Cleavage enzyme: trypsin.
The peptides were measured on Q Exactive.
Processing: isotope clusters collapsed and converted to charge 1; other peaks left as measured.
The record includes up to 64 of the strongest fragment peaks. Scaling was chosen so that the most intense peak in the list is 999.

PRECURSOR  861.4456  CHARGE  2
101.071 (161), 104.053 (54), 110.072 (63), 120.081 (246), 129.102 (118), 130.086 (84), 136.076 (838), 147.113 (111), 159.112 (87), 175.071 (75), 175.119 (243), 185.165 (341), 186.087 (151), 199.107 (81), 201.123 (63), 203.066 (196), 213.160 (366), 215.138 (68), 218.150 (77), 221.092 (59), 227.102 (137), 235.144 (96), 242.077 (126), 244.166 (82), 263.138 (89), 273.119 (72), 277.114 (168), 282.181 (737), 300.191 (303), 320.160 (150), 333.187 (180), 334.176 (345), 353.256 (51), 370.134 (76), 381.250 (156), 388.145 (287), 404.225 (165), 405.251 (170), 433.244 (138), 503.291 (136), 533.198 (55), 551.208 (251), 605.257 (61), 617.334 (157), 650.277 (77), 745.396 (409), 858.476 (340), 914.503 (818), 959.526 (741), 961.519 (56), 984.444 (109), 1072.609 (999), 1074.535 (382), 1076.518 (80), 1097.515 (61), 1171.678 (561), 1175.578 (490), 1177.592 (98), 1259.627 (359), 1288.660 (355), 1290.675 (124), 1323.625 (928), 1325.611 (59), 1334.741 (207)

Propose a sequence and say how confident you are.
DSGQYVLTLQNVAGTR 99%

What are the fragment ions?
Imm-Q 101.071; Imm-Y 136.076; a2 175.071; y1 175.119; internal VL-CO 185.165; internal GQ 186.087; b2 203.066; internal VL 213.160; internal LT 215.138; internal YV-CO 235.144; b3-H2O 242.077; internal YV 263.138; internal SGQ 273.119; y3 333.187; b4-H2O 370.134; b4 388.145; y4 404.225; y5 503.291; b5-H2O 533.198; b5 551.208; y6 617.334; b6 650.277; y7 745.396; y8 858.476; y9 959.526; y10 1072.609; y11 1171.678; y12 1334.741

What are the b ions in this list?
b2, b4, b5 and b6.

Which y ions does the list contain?
y1, y3, y4, y5, y6, y7, y8, y9, y10, y11 and y12.

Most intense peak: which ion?
mz=1072.609; ion=y10; description=the last 10 residues (LTLQNVAGTR), charge 1+

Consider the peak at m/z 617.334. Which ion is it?
mz=617.334; ion=y6; description=the last 6 residues (NVAGTR), charge 1+